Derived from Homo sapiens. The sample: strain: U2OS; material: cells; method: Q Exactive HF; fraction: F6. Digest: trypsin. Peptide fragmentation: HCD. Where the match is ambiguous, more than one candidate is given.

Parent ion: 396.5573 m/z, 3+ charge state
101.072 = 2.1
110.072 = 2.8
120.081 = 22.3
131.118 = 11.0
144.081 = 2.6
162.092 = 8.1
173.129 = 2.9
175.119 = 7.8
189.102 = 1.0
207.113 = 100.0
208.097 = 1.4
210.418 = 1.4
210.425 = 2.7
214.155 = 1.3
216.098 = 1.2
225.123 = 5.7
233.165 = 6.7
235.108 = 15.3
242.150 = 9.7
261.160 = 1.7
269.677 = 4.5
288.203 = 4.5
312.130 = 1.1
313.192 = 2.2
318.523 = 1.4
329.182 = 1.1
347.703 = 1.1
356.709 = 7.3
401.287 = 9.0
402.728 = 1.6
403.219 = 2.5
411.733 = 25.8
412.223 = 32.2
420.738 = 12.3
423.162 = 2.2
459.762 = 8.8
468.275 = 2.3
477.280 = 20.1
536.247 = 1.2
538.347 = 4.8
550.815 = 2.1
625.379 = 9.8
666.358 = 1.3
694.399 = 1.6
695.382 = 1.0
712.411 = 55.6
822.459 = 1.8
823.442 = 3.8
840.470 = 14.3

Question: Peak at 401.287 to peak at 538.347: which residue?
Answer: For a gap of 137.060, the match is histidine (H), with residue mass 137.059.

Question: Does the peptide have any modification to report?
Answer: No modifications to list.

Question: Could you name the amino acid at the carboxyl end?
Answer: That is arginine (R).

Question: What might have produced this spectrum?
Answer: SFIQSSHLIR
Posterior probability: 0.99

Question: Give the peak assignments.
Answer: 207.113: a2, 712.411: y6, 412.223: y7-NH3²⁺, 411.733: y7-H2O²⁺, 120.081: immonium F, 477.280: y8²⁺, 235.108: b2, 840.470: y7, 420.738: y7²⁺, 625.379: y5, 242.150: IQ internal, 401.287: y3, 175.119: y1, 356.709: y6²⁺, 233.165: FI-CO internal, 538.347: y4, 269.677: y4²⁺, 288.203: y2, 823.442: y7-NH3, 110.072: immonium H, 468.275: y8-H2O²⁺, 313.192: y5²⁺, 550.815: y9²⁺, 101.072: immonium Q, 822.459: y7-H2O, 261.160: FI internal, 694.399: y6-H2O, 318.523: y8³⁺, 214.155: IQ-CO internal, 216.098: QS internal, 347.703: y6-H2O²⁺, 329.182: IQS internal, 312.130: SSH internal, 695.382: y6-NH3